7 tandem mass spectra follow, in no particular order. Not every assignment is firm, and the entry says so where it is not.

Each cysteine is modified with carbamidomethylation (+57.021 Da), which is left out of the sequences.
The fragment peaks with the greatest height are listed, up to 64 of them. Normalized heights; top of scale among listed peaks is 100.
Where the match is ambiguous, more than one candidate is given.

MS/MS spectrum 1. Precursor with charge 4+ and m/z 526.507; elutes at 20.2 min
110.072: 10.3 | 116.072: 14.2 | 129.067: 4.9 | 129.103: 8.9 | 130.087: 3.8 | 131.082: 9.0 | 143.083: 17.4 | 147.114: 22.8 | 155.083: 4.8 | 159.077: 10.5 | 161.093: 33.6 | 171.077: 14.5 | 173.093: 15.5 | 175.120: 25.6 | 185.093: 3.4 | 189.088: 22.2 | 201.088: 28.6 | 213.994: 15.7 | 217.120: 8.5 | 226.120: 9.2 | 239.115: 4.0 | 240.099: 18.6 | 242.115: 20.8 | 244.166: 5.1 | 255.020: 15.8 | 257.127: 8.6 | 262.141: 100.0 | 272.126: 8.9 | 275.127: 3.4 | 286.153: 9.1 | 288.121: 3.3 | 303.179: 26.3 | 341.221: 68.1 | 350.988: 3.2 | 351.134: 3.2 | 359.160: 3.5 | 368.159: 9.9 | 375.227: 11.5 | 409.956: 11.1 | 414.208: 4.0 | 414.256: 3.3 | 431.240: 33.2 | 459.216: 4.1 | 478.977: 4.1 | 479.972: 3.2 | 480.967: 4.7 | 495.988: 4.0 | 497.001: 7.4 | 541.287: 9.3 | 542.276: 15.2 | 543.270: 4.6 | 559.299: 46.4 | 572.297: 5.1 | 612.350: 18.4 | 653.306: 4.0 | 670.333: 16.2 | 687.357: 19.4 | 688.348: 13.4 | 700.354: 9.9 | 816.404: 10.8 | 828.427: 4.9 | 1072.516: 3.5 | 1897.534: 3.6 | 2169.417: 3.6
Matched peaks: y1 +R 175.120, y2 +Q 303.179, y3 +Q 431.240, y4 +Q 559.299, y5 +Q 687.357, y6 +Q[Deamidated] 816.404, y8 +QQ 1072.516, b2 +TS 189.088, y2-NH3 286.153, y3-NH3 414.208, y4-H2O 541.287, y4-NH3 542.276, y5-NH3 670.333, b2-H2O 171.077, b3-H2O 242.115, a2 161.093, internal AEA 272.126, internal SAE 288.121, internal SAEA 359.160, internal PSHH 459.216, internal PSHHL 572.297, internal PSHHLQ 700.354, imm(H) 110.072
Top hit: TSAEAPSHHLQQQ[Deamidated]QQQQR
Est. probability: 0.65
Lower-ranked matches: TSAEAPSHHLQQQQ[Deamidated]QQQR (0.15); TSAEAPSHHLQQ[Deamidated]QQQQQR (0.05); TSAEAPSHHLQ[Deamidated]QQQQQQR (0.05)

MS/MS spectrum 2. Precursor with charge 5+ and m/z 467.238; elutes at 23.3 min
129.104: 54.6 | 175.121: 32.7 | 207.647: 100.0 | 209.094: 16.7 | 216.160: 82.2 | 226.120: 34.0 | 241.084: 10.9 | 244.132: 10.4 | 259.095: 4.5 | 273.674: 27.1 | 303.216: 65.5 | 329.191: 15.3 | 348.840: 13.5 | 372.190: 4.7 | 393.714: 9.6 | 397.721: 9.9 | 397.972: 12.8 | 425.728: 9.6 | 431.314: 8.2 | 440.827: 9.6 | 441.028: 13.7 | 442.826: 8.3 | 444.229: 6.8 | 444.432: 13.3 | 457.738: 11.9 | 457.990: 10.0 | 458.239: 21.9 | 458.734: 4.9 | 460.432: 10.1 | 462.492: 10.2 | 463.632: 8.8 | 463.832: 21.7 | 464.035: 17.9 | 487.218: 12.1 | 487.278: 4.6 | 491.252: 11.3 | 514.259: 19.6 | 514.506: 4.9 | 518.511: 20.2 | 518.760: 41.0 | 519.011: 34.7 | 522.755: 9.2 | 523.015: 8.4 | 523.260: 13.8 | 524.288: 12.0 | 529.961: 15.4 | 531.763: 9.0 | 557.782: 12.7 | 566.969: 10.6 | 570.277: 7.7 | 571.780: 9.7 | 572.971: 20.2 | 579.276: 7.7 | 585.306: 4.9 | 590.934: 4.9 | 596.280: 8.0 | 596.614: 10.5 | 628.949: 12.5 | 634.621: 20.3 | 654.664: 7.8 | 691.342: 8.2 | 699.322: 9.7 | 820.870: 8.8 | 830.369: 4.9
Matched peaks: y1 +R 175.121, y2 +K 303.216, y3 +K 431.314, y3^2+ 216.160, y4^2+ +D 273.674, y8^2+ 531.763, y12^3+ 529.961, y13^3+ +E 572.971, y17^5+ 444.229, b2 +DK 244.132, b3 +Q 372.190, b4 +D 487.218, b9^2+ 571.780, b14^3+ 596.280, b15^3+ +D 634.621, y3-NH3^2+ 207.647, y5-H2O^2+ 329.191, y6-H2O^2+ 393.714, y7-H2O^2+ 458.239, y8-H2O^2+ 522.755, b2-H2O 226.120, b11-H2O^2+ 691.342, precursor-H2O^5+ 463.632, precursor-NH3^5+ 463.832, internal EE-H2O 241.084, internal EE 259.095, y17^5+ 13C 444.432, precursor-NH3^5+ 13C 464.035, b14^3+ 13C 596.614
Top hit: DKQDEEQRLKEEEEDKKR
Est. probability: 0.99
Formula: C94H158N30O39 | Explained intensity: 57%

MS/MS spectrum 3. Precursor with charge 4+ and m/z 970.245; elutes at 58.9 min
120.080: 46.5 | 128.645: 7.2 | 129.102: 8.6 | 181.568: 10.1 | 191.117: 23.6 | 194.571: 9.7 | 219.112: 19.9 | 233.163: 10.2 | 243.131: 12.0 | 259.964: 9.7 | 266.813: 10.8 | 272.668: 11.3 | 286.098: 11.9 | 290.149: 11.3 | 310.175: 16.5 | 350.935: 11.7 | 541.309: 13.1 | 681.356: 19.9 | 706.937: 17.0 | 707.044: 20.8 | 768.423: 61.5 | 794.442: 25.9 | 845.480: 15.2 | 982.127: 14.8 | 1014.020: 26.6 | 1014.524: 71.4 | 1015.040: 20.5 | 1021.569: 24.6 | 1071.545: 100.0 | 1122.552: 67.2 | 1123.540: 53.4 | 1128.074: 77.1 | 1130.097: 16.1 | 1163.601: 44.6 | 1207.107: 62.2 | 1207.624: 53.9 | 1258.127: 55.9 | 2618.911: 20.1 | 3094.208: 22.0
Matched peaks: y5 681.356, y6 +L 794.442, y8 +NI 1021.569, y17^2+ 1014.020, y18^2+ +D 1071.545, y19^2+ +L 1128.074, y20^2+ +A 1163.601, y21^2+ +S 1207.107, b2 +AF 219.112, b3 +A 290.149, b10 1122.552, a2 191.117, internal IE 243.131, imm(F) 120.080
Top hit: AFAEKNNLSFIETSALDSTNVEEAFKNILTEIYR
Est. probability: 0.90
Formula: C173H269N43O58 | Explained intensity: 49%

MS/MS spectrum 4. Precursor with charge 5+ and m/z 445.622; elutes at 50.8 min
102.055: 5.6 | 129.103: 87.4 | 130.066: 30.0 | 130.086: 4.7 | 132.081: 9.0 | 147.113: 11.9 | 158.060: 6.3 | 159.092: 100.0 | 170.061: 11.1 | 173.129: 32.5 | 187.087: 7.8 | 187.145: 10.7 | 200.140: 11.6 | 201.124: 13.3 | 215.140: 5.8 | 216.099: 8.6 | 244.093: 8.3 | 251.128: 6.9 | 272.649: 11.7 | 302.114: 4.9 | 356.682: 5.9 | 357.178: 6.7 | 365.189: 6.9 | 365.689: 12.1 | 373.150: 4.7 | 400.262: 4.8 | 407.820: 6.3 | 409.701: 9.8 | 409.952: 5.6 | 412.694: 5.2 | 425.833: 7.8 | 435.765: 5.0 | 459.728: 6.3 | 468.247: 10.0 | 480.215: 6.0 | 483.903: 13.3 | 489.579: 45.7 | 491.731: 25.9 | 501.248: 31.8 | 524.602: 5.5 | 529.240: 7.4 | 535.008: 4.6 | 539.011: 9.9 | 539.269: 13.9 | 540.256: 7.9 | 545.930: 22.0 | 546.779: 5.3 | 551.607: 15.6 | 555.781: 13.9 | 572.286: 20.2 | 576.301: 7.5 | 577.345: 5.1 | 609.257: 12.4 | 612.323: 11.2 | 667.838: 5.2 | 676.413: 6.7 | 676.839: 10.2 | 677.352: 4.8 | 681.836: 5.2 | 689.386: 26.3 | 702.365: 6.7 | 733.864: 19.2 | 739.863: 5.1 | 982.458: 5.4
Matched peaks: y1 +K 147.113, y3 +AM[Oxidation] 365.189, y4 +D 480.215, y5 +E 609.257, y7^2+ +SK 412.694, y9 +GT 982.458, y9^2+ 491.731, y10^2+ +K 555.781, y11^2+ +L 612.323, y12^2+ +E 676.839, y13^2+ +N 733.864, y13^3+ 489.579, y14^3+ +W 551.607, b2 +AK 200.140, b4 +WD 501.248, b4^2+ 251.128, b5 +A 572.286, y1-H2O 129.103, y1-NH3 130.086, y10-H2O^2+ 546.779, y12-H2O^2+ 667.838, internal NE-CO 216.099, internal NE 244.093, internal WD 302.114, internal NEL 357.178, internal WDA 373.150, imm(E) 102.055, imm(W) 159.092
Top hit: AKWDAWNELKGTSKEDAM[Oxidation]K
Est. probability: 0.99
Formula: C97H150N26O32S | Explained intensity: 58%

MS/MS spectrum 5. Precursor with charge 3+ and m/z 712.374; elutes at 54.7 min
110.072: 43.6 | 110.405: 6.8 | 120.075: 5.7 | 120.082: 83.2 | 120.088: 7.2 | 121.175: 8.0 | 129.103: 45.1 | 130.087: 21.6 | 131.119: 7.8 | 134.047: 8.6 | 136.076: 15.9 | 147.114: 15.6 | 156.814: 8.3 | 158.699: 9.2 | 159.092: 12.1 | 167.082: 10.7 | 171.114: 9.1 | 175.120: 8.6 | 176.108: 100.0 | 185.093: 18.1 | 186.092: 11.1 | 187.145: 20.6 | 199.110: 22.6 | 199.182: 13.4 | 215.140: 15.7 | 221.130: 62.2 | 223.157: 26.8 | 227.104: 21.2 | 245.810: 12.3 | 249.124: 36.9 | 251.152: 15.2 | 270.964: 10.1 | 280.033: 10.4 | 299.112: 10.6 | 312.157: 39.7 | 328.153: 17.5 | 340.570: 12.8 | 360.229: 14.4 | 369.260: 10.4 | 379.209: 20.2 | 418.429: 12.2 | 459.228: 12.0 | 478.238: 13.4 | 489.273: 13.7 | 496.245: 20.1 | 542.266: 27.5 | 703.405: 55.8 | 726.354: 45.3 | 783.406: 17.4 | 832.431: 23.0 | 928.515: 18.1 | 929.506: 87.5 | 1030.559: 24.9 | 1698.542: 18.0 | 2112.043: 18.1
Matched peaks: y1 +K 147.114, y3 +NV 360.229, y4 +Q[Deamidated] 489.273, y6 +TL 703.405, y8 +PE 929.506, y9 +T 1030.559, b2 +FT 249.124, y1-H2O 129.103, y1-NH3 130.087, b7-H2O 726.354, a2 221.130, internal PVD 312.157, internal TPE 328.153, internal PVDF 459.228, internal PSPVD 496.245, imm(F) 120.082
Top hit: FTPSPVDFTITPETLQ[Deamidated]NVK
Est. probability: 0.85
Formula: C98H151N21O32 | Explained intensity: 47%

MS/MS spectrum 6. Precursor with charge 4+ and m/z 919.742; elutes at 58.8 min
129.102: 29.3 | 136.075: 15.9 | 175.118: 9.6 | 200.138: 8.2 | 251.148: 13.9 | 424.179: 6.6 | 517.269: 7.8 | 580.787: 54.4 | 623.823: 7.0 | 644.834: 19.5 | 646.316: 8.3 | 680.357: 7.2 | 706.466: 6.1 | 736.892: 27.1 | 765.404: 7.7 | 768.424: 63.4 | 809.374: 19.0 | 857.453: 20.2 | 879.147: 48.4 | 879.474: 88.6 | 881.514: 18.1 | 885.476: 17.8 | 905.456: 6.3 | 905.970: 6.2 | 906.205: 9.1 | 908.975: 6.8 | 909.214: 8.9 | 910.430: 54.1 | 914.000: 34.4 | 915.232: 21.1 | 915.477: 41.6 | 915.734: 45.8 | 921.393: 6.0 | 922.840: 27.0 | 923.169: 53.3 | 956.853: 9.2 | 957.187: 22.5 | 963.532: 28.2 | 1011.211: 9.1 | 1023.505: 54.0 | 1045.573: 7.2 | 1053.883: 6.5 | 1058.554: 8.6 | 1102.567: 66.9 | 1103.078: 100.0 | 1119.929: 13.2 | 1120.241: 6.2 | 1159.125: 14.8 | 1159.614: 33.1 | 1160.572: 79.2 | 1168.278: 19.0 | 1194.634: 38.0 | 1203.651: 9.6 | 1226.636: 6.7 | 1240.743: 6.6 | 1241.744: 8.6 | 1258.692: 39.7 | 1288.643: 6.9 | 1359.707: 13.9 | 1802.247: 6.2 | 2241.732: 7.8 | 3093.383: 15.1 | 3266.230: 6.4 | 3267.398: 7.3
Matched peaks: y1 +R 175.118, y4 +NVE 517.269, y5 +E 646.316, y6 +Y 809.374, y7 +T 910.430, y8 +L 1023.505, y9 +H 1160.572, y9^2+ 580.787, y10 +K 1288.643, y10^2+ 644.834, y11 +A 1359.707, y11^2+ 680.357, y20^3+ 768.424, b13^2+ 736.892, b14^2+ +G 765.404, b16^2+ +AL 857.453, b17^2+ +L 914.000, b18^2+ +V 963.532, b20^2+ +YD 1102.567, b21^2+ +I 1159.125, b22^2+ +A 1194.634, b23^2+ +K 1258.692, b25^3+ +HL 922.840, b28^3+ +TYE 1053.883, precursor-H2O^4+ 915.232, precursor-NH3^4+ 915.477, internal AK 200.138, internal HL 251.148, imm(Y) 136.075, precursor-NH3^4+ 13C 915.734, b25^3+ 13C 923.169, b20^2+ 13C 1103.078
Top hit: YRAITSAYYRGAVGALLVYDIAKHLTYENVER
Est. probability: 0.90
Formula: C168H259N45O48 | Explained intensity: 68%

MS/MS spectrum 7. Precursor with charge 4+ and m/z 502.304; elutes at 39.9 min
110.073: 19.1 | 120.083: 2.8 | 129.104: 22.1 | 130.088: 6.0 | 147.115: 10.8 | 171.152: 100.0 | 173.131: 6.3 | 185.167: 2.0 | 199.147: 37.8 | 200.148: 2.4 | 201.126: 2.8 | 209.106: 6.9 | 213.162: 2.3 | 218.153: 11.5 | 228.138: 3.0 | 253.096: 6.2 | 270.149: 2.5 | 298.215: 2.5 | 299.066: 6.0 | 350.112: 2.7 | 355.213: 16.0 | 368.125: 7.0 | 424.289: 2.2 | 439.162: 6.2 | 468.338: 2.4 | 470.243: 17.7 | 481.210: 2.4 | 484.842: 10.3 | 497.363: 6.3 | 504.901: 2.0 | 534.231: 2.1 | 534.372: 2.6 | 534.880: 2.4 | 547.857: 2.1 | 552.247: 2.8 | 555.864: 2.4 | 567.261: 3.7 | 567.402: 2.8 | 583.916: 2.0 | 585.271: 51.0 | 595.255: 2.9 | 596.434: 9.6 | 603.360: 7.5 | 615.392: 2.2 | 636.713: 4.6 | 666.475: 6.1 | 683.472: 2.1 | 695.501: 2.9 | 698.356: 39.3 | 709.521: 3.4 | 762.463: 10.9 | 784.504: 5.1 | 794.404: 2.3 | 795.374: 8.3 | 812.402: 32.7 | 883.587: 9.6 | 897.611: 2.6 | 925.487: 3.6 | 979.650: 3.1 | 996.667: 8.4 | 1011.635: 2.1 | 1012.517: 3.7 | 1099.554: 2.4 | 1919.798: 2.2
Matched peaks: y1 +K 147.115, y2 +A 218.153, y3 +H 355.213, y4 +D 470.243, y5 +D 585.271, y6 +L 698.356, y7 +N 812.402, y8 +L 925.487, y9 +S 1012.517, y10 +S 1099.554, y16^3+ 603.360, b2 +VV 199.147, b3 +V 298.215, b5 +LR 567.402, b6 +V 666.475, y1-H2O 129.104, y1-NH3 130.088, y2-NH3 201.126, y5-H2O 567.261, y7-NH3 795.374, a2 171.152, internal VL-CO 185.167, internal HA 209.106, internal VL 213.162, internal LN 228.138, internal DH 253.096, internal DDH 368.125, internal DDHA 439.162, internal VVLR 468.338, internal LDDH 481.210, internal LRVK 497.363, imm(H) 110.073, b2 13C 200.148
Top hit: VVVLRVKLSSLNLDDHAK
Est. probability: 0.99
Formula: C89H156N26O26 | Explained intensity: 78%

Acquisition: Sample source (organism): Homo sapiens. The protease used was trypsin. Peptides were fragmented with HCD.